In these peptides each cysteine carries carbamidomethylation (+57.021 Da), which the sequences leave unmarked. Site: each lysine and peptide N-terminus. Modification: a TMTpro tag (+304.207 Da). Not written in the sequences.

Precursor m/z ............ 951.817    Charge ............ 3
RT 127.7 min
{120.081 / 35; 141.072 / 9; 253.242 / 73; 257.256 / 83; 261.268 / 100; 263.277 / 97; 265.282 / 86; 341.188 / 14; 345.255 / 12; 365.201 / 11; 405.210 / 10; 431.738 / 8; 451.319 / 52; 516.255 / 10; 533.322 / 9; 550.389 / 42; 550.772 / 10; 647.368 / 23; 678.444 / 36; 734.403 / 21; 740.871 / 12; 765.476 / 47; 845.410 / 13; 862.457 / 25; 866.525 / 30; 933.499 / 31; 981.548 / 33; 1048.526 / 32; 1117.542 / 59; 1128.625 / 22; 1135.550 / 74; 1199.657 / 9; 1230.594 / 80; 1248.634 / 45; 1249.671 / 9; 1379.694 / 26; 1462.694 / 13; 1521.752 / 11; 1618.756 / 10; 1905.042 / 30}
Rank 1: DLNSQADSLMTSSAFDTSQVK, confident
Formula: C108[13C]14H199N27[15N]4O44S
Order not shown by the fragments: D1-L2, T11-S13
Ions assigned:
1135.550: b8
1117.542: b8-H2O
451.319: y1
765.476: y4
1248.634: b9
550.389: y2
678.444: y3
120.081: immonium F
981.548: y6
1048.526: b7
933.499: b6
866.525: y5
1379.694: b10
862.457: b5
647.368: b3
1128.625: y7
734.403: b4
1462.694: b11-H2O
1199.657: y8
533.322: b2

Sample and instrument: The sample analysed here came from Cricetulus griseus. Sample details: run type: fraction series; strain: CHO-K1 GS; material: cells; extract: tryptic peptides, high pH reversed-phase fraction; fraction: fraction 3. The peptides come from proteins digested with trypsin. The instrument used was timsTOF Pro.